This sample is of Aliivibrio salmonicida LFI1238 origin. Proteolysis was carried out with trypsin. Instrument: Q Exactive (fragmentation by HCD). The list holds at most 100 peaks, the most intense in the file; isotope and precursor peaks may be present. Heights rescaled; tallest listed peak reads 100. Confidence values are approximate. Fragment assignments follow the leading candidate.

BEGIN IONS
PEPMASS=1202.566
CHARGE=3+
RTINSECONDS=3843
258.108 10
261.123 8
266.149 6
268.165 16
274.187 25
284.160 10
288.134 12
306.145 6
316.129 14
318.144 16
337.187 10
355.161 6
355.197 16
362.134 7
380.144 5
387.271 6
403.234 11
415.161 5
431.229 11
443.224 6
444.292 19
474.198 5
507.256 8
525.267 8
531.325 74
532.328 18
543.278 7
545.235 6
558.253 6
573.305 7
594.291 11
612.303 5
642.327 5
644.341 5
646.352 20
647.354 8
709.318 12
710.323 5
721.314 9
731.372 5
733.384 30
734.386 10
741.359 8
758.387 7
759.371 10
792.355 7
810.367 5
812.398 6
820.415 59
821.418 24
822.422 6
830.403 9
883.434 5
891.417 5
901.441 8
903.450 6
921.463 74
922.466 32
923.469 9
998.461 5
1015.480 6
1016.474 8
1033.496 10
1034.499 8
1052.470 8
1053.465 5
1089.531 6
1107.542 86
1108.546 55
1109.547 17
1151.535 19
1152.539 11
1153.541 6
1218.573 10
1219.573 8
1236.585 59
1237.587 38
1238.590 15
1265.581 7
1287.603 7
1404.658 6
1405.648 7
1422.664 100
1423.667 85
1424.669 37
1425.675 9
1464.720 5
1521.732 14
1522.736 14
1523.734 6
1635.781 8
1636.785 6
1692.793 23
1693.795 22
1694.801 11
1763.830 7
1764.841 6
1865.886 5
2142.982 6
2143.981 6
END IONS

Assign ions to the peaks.
274.187  y2
387.271  y3
444.292  y4
531.325  y5
646.352  y6
733.384  y7
820.415  y8
921.463  y9
1107.542  y10
1236.585  y11
1422.664  y12
1521.732  y13
1635.781  y14
1692.793  y15
1763.830  y16
2142.982  y19
543.278  b6
1033.496  b11
903.450  y9-H2O
1089.531  y10-H2O
1218.573  y11-H2O
1404.658  y12-H2O
1405.648  y12-NH3
258.108  b3-H2O
355.161  b4-H2O
525.267  b6-H2O
612.303  b7-H2O
759.371  b8-H2O
830.403  b9-H2O
901.441  b10-H2O
1015.480  b11-H2O
1016.474  b11-NH3
261.123  internal PY
266.149  internal SPV-H2O
268.165  internal PVA
284.160  internal SPV
288.134  internal WT
306.145  internal ASF
316.129  internal WE
318.144  internal PYG
355.197  internal SPVA
362.134  internal YDT-H2O
380.144  internal YDT
431.229  internal PYGI
573.305  internal PVASFA
594.291  internal PYGIY
709.318  internal PYGIYD
532.328  y5 isotope
647.354  y6 isotope
710.323  internal PYGIYD isotope
734.386  y7 isotope
821.418  y8 isotope
822.422  y8 2nd isotope
922.466  y9 isotope
923.469  y9 2nd isotope
1034.499  b11 isotope
1108.546  y10 isotope
1109.547  y10 2nd isotope
1219.573  y11-H2O isotope
1237.587  y11 isotope
1238.590  y11 2nd isotope
1423.667  y12 isotope
1424.669  y12 2nd isotope
1425.675  y12 3rd isotope
1522.736  y13 isotope
1523.734  y13 2nd isotope
1636.785  y14 isotope
1693.795  y15 isotope
1694.801  y15 2nd isotope
1764.841  y16 isotope
2143.981  y19 isotope

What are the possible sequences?
STSPVASFAANPYGIYDTAGNVWEWTSSDSGIVR
Chance of being right: 0.99

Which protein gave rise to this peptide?
Exported protein (VSAL_II0821, B6ES89), residues 555 to 588.